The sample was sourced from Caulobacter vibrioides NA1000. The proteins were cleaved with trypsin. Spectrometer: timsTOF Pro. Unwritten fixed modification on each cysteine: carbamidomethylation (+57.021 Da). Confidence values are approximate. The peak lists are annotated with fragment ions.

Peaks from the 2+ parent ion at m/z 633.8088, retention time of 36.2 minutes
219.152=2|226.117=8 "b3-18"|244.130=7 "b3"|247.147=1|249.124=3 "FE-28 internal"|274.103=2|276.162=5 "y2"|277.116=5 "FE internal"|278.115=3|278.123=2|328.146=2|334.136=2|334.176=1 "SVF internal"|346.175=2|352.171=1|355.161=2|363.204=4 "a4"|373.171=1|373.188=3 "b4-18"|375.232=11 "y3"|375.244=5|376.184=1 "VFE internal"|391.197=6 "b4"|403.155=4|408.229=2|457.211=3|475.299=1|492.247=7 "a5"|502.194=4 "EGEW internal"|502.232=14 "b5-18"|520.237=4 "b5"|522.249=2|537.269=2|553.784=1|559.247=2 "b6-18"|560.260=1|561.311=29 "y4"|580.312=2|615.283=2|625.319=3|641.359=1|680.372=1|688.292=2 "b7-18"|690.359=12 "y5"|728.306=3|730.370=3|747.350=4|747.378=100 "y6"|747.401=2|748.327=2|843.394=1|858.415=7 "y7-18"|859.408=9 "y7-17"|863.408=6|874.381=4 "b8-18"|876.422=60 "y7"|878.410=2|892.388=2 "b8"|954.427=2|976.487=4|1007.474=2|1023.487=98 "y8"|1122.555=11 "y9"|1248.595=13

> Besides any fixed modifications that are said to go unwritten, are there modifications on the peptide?
The answer is no.

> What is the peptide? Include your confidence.
GSVFEGEWVTR (almost certain, 99%)

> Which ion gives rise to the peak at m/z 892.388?
m/z 892.388: b8, the first 8 residues (GSVFEGEW), charge 1+.

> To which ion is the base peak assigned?
It is y6 at m/z 747.378: the last 6 residues (GEWVTR), charge 1+.

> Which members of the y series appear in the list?
y2, y3, y4, y5, y6, y7, y8 and y9.